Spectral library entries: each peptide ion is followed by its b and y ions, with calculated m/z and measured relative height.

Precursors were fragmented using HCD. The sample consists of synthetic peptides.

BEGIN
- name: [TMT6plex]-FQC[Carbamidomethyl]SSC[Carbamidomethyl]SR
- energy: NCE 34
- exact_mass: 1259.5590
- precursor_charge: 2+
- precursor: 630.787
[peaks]
175.119 / 93 y1
262.151 / 25 y2
377.239 / 95 b1
422.182 / 12 y3
505.297 / 70 b2
509.214 / 21 y4
596.246 / 25 y5
665.328 / 41 b3
752.360 / 53 b4
756.276 / 66 y6
839.392 / 87 b5
884.335 / 100 y7
999.423 / 61 b6
1086.455 / 57 b7
END

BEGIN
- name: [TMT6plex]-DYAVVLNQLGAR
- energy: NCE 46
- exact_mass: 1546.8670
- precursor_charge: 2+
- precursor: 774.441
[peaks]
175.119 / 42 y1
246.156 / 6 y2
303.178 / 9 y3
345.197 / 83 b1
416.262 / 10 y4
508.260 / 49 b2
544.320 / 6 y5
579.298 / 100 b3
658.363 / 6 y6
678.366 / 95 b4
771.447 / 7 y7
777.434 / 48 b5
870.516 / 7 y8
890.518 / 9 b6
969.584 / 5 y9
1004.561 / 4 b7
1040.621 / 6 y10
1203.684 / 11 y11
END

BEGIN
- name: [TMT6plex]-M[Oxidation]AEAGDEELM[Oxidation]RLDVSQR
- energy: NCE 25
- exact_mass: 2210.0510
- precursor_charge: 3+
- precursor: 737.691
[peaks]
489.278 / 80 y4
567.308 / 20 y9^2
696.351 / 100 y11^2
820.371 / 40 b6
861.897 / 80 b13^2
END

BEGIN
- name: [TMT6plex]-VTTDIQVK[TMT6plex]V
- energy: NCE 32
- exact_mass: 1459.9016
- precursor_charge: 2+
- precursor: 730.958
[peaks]
329.239 / 80 b1
430.286 / 20 b2
475.344 / 40 y2
574.413 / 20 y3
646.361 / 80 b4
672.419 / 100 b8^2
702.471 / 20 y4
759.445 / 20 b5
815.555 / 60 y5
887.504 / 20 b6
986.572 / 20 b7
1132.677 / 60 y8
END

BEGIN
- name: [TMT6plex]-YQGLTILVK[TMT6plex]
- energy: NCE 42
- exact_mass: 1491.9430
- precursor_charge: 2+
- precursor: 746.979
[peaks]
376.276 / 100 y1
393.234 / 34 b1
475.344 / 21 y2
521.292 / 25 b2
578.314 / 26 b3
588.428 / 20 y3
691.398 / 30 b4
701.512 / 6 y4
792.445 / 29 b5
802.560 / 7 y5
905.529 / 22 b6
1018.613 / 12 b7
1117.682 / 10 b8
END

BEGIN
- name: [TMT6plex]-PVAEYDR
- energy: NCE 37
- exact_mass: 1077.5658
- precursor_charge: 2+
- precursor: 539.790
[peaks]
175.119 / 100 y1
290.146 / 2 y2
426.291 / 16 b2
453.209 / 15 y3
497.328 / 18 b3
582.252 / 3 y4
626.371 / 38 b4
653.289 / 10 y5
752.357 / 7 y6
789.434 / 9 b5
904.461 / 37 b6
END

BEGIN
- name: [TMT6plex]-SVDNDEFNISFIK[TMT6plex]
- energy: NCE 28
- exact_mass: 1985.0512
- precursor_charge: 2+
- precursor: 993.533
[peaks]
317.202 / 21 b1
376.276 / 91 y1
416.271 / 24 b2
489.360 / 34 y2
531.298 / 100 b3
636.428 / 22 y3
645.341 / 11 b4
723.460 / 44 y4
760.367 / 53 b5
836.544 / 13 y5
889.410 / 23 b6
950.587 / 14 y6
1036.479 / 12 b7
1097.656 / 12 y7
1150.521 / 18 b8
1226.698 / 26 y8
1263.605 / 18 b9
1341.725 / 4 y9
1350.637 / 7 b10
1455.768 / 19 y10
1497.706 / 5 b11
1570.795 / 4 y11
1610.790 / 7 b12
1669.864 / 2 y12
END